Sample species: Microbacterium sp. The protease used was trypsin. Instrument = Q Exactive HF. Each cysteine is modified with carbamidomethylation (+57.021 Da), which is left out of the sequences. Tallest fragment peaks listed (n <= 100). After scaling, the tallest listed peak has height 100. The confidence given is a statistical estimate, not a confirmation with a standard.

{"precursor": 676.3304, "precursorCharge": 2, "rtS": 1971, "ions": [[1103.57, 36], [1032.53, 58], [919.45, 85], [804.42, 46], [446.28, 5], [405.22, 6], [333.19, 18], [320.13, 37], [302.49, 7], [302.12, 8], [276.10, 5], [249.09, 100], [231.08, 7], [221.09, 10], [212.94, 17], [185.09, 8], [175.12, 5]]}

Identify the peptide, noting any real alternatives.
M[+15.9949]TAIDGAETISAR
Probability correct: 99%

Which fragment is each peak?
175.12 → y1
185.09 → b2-CH4SO
221.09 → a2
231.08 → b2-H2O
249.09 → b2
302.12 → b3-H2O
320.13 → b3
333.19 → y3
446.28 → y4
804.42 → y8
919.45 → y9
1032.53 → y10
1103.57 → y11

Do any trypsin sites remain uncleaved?
None.

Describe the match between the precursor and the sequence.
Calculation gives m/z 676.3297, hence an error of +1.0 ppm.

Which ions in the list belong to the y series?
y1, y3, y4, y8, y9, y10 and y11.